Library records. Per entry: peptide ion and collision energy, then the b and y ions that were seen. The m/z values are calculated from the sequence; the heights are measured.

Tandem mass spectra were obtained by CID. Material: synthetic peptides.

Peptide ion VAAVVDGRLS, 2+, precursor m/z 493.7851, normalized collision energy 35
m/z=171.113 y=15 ann=b2
m/z=219.134 y=4 ann=y2
m/z=242.150 y=28 ann=b3
m/z=323.680 y=1 ann=y6^2+
m/z=341.218 y=47 ann=b4
m/z=375.235 y=2 ann=y3
m/z=384.722 y=15 ann=b8^2+
m/z=408.732 y=10 ann=y8^2+
m/z=432.257 y=24 ann=y4
m/z=440.287 y=28 ann=b5
m/z=441.264 y=36 ann=b9^2+
m/z=444.251 y=2 ann=y9^2+
m/z=547.283 y=52 ann=y5
m/z=555.314 y=10 ann=b6
m/z=646.352 y=100 ann=y6
m/z=745.420 y=18 ann=y7
m/z=768.436 y=11 ann=b8
m/z=816.457 y=25 ann=y8
m/z=881.520 y=5 ann=b9
m/z=887.495 y=2 ann=y9

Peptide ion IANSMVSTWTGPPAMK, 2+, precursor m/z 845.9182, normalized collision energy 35
m/z=278.153 y=3 ann=y2
m/z=299.171 y=2 ann=b3
m/z=349.190 y=1 ann=y3
m/z=386.203 y=3 ann=b4
m/z=446.243 y=4 ann=y4
m/z=517.244 y=11 ann=b5
m/z=543.296 y=62 ann=y5
m/z=600.317 y=70 ann=y6
m/z=616.312 y=18 ann=b6
m/z=701.365 y=65 ann=y7
m/z=703.344 y=4 ann=b7
m/z=753.858 y=4 ann=y14^2+
m/z=789.376 y=2 ann=y15^2+
m/z=804.392 y=6 ann=b8
m/z=887.444 y=38 ann=y8
m/z=988.492 y=24 ann=y9
m/z=990.471 y=18 ann=b9
m/z=1075.524 y=100 ann=y10
m/z=1091.519 y=20 ann=b10
m/z=1148.541 y=24 ann=b11
m/z=1174.593 y=57 ann=y11
m/z=1245.593 y=2 ann=b12
m/z=1305.633 y=6 ann=y12
m/z=1392.665 y=5 ann=y13
m/z=1413.683 y=10 ann=b14
m/z=1544.724 y=8 ann=b15

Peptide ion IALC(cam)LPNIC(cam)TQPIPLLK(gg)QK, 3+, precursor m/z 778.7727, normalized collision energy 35
m/z=298.213 y=5 ann=b3
m/z=315.700 y=3 ann=y4^2+
m/z=372.242 y=5 ann=y5^2+
m/z=420.769 y=20 ann=y6^2+
m/z=458.243 y=26 ann=b4
m/z=477.311 y=2 ann=y7^2+
m/z=517.309 y=7 ann=y3
m/z=525.837 y=25 ann=y8^2+
m/z=571.327 y=36 ann=b5
m/z=589.866 y=1 ann=y9^2+
m/z=630.393 y=9 ann=y4
m/z=640.390 y=9 ann=y10^2+
m/z=668.380 y=4 ann=b6
m/z=720.406 y=9 ann=y11^2+
m/z=743.477 y=7 ann=y5
m/z=782.423 y=4 ann=b7
m/z=833.969 y=3 ann=y13^2+
m/z=840.530 y=97 ann=y6
m/z=882.495 y=100 ann=y14^2+
m/z=895.507 y=24 ann=b8
m/z=939.037 y=32 ann=y15^2+
m/z=953.614 y=5 ann=y7
m/z=1019.053 y=66 ann=y16^2+
m/z=1030.573 y=4 ann=b17^2+
m/z=1050.667 y=52 ann=y8
m/z=1055.538 y=8 ann=b9
m/z=1075.595 y=16 ann=y17^2+
m/z=1094.603 y=2 ann=b18^2+
m/z=1111.113 y=5 ann=y18^2+
m/z=1156.585 y=3 ann=b10
m/z=1178.726 y=2 ann=y9
m/z=1279.773 y=3 ann=y10
m/z=1284.644 y=18 ann=b11
m/z=1494.781 y=4 ann=b13

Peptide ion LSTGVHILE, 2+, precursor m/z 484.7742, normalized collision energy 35
m/z=148.060 y=22 ann=y1
m/z=201.123 y=32 ann=b2
m/z=261.145 y=16 ann=y2
m/z=302.171 y=4 ann=b3
m/z=354.706 y=4 ann=b7^2+
m/z=374.229 y=4 ann=y3
m/z=384.716 y=46 ann=y7^2+
m/z=411.248 y=18 ann=b8^2+
m/z=428.232 y=4 ann=y8^2+
m/z=458.261 y=24 ann=b5
m/z=511.287 y=34 ann=y4
m/z=595.320 y=10 ann=b6
m/z=610.356 y=8 ann=y5
m/z=667.377 y=26 ann=y6
m/z=708.404 y=20 ann=b7
m/z=768.425 y=100 ann=y7
m/z=821.488 y=70 ann=b8
m/z=855.457 y=20 ann=y8

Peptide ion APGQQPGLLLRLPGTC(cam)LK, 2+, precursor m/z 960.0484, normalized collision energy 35
m/z=354.177 y=4 ann=b4
m/z=420.228 y=7 ann=y3
m/z=482.236 y=10 ann=b5
m/z=521.275 y=3 ann=y4
m/z=529.313 y=4 ann=y9^2+
m/z=578.297 y=3 ann=y5
m/z=579.289 y=1 ann=b6
m/z=585.855 y=2 ann=y10^2+
m/z=671.404 y=1 ann=b13^2+
m/z=675.349 y=41 ann=y6
m/z=719.434 y=19 ann=y13^2+
m/z=749.394 y=5 ann=b8
m/z=750.438 y=3 ann=b15^2+
m/z=783.463 y=6 ann=y14^2+
m/z=788.433 y=14 ann=y7
m/z=830.454 y=7 ann=b16^2+
m/z=847.493 y=10 ann=y15^2+
m/z=862.478 y=6 ann=b9
m/z=876.003 y=65 ann=y16^2+
m/z=886.996 y=22 ann=b17^2+
m/z=924.530 y=27 ann=y17^2+
m/z=944.535 y=21 ann=y8
m/z=975.562 y=4 ann=b10
m/z=1057.619 y=16 ann=y9
m/z=1131.663 y=18 ann=b11
m/z=1170.703 y=20 ann=y10
m/z=1244.747 y=49 ann=b12
m/z=1283.787 y=4 ann=y11
m/z=1340.808 y=7 ann=y12
m/z=1341.800 y=4 ann=b13
m/z=1398.822 y=3 ann=b14
m/z=1437.861 y=100 ann=y13
m/z=1499.869 y=8 ann=b15
m/z=1565.920 y=8 ann=y14
m/z=1693.978 y=1 ann=y15
m/z=1751.000 y=4 ann=y16
m/z=1772.984 y=3 ann=b17

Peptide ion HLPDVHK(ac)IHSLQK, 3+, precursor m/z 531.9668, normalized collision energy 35
m/z=251.150 y=27 ann=b2
m/z=275.171 y=1 ann=y2
m/z=350.182 y=2 ann=b6^2+
m/z=435.235 y=5 ann=b7^2+
m/z=448.272 y=2 ann=y7^2+
m/z=463.230 y=22 ann=b4
m/z=475.287 y=3 ann=y4
m/z=491.777 y=3 ann=b8^2+
m/z=516.801 y=2 ann=y8^2+
m/z=560.307 y=2 ann=b9^2+
m/z=562.298 y=2 ann=b5
m/z=566.335 y=65 ann=y9^2+
m/z=603.823 y=1 ann=b10^2+
m/z=612.346 y=5 ann=y5
m/z=660.365 y=2 ann=b11^2+
m/z=672.375 y=100 ann=y11^2+
m/z=724.394 y=10 ann=b12^2+
m/z=725.430 y=5 ann=y6
m/z=728.917 y=10 ann=y12^2+
m/z=869.463 y=1 ann=b7
m/z=895.536 y=5 ann=y7

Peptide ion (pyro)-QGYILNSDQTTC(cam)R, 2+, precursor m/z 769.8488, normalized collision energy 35
m/z=332.124 y=2 ann=b3
m/z=335.150 y=14 ann=y2
m/z=390.669 y=4 ann=y6^2+
m/z=434.185 y=1 ann=y7^2+
m/z=436.197 y=17 ann=y3
m/z=445.208 y=58 ann=b4
m/z=491.206 y=8 ann=y8^2+
m/z=537.245 y=28 ann=y4
m/z=547.748 y=10 ann=y9^2+
m/z=558.292 y=61 ann=b5
m/z=604.290 y=23 ann=y10^2+
m/z=665.304 y=21 ann=y5
m/z=672.335 y=20 ann=b6
m/z=685.822 y=7 ann=y11^2+
m/z=714.333 y=5 ann=y12^2+
m/z=759.367 y=15 ann=b7
m/z=780.331 y=19 ann=y6
m/z=867.362 y=58 ann=y7
m/z=874.394 y=6 ann=b8
m/z=981.405 y=100 ann=y8
m/z=1002.453 y=11 ann=b9
m/z=1094.490 y=40 ann=y9
m/z=1103.500 y=20 ann=b10
m/z=1204.548 y=3 ann=b11
m/z=1207.574 y=1 ann=y10
m/z=1364.579 y=5 ann=b12
m/z=1370.637 y=1 ann=y11